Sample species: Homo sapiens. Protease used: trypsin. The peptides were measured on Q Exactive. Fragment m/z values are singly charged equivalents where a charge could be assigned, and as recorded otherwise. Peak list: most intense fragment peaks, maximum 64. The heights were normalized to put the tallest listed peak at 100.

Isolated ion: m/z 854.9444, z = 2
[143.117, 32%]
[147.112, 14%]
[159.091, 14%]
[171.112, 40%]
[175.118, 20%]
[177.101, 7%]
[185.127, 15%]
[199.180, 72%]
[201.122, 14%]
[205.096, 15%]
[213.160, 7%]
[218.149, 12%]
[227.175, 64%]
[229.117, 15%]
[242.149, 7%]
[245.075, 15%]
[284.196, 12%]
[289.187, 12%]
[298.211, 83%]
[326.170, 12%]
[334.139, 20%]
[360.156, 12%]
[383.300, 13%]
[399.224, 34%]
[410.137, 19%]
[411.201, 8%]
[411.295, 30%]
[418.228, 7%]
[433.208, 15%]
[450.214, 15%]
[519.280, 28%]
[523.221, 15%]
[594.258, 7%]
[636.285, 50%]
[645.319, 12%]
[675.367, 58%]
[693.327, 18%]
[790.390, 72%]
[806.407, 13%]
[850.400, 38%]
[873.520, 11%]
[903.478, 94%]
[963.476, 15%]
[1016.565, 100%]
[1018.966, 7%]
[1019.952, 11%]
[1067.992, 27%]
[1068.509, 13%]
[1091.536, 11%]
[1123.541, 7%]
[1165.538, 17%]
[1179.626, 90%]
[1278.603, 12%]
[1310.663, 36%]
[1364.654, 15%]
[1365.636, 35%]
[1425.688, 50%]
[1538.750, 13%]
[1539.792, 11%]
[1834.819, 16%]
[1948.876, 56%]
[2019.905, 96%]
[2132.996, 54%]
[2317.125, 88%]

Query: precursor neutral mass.
Take the m/z, subtract 1.00728, multiply what remains by 2, and you get 1707.874 Da.

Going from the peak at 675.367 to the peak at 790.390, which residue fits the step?
Subtraction gives 115.023, which matches the residue mass of aspartate (D) (115.027).

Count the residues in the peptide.
It has 16 residues.

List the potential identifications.
AVLDMYLLDGVTEAAK 0.99

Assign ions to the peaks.
143.117 is a2+ | 147.112 is y1+ | 171.112 is b2+ | 199.180 is LL-CO internal | 201.122 is y2-NH3+ | 213.160 is VL internal | 218.149 is y2+ | 227.175 is LL internal | 229.117 is LD internal | 284.196 is b3+ | 289.187 is y3+ | 360.156 is LDM internal | 399.224 is b4+ | 410.137 is DMY internal | 418.228 is y4+ | 519.280 is y5+ | 523.221 is LDMY internal | 675.367 is y7+ | 693.327 is b6+ | 790.390 is y8+ | 806.407 is b7+ | 903.478 is y9+ | 1016.565 is y10+ | 1091.536 is b10+ | 1179.626 is y11+ | 1310.663 is y12+ | 1425.688 is y13+